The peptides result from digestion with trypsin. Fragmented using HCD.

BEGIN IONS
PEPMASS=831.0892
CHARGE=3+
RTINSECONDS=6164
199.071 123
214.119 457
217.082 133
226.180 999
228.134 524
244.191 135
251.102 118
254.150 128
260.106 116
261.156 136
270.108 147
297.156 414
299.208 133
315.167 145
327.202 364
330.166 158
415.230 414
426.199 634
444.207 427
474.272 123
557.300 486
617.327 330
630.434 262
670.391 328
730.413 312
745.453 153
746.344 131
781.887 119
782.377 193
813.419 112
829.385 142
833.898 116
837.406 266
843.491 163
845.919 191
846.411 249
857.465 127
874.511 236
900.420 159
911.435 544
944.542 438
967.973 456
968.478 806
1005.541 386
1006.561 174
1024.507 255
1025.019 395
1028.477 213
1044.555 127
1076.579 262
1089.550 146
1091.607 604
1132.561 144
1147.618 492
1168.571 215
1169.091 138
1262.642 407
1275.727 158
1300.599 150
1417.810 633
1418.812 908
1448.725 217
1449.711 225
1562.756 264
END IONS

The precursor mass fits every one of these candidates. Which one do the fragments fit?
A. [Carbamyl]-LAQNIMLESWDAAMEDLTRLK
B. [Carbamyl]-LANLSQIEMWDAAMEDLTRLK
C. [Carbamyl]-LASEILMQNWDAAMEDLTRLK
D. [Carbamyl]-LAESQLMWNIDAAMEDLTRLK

C. Count of matched b and y ions: 10 for A, 11 for B, 19 for C and 11 for D.

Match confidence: 90%
Marked peaks:
  228.134 b(2)
  297.156 b(3)-H2O
  315.167 b(3)
  330.166 SEI internal
  426.199 b(4)-H2O
  444.207 b(4)
  557.300 b(5)
  630.434 y(5)
  745.453 y(6)
  781.887 y(13)^2
  837.406 y(14)-NH3^2
  845.919 y(14)^2
  857.465 y(7)-NH3
  874.511 y(7)
  911.435 y(15)^2
  967.973 y(16)^2
  968.478 y(16)^2 iso1
  1005.541 y(8)
  1024.507 y(17)^2
  1076.579 y(9)
  1132.561 y(19)^2
  1147.618 y(10)
  1262.642 y(11)
  1448.725 y(12)
  1562.756 y(13)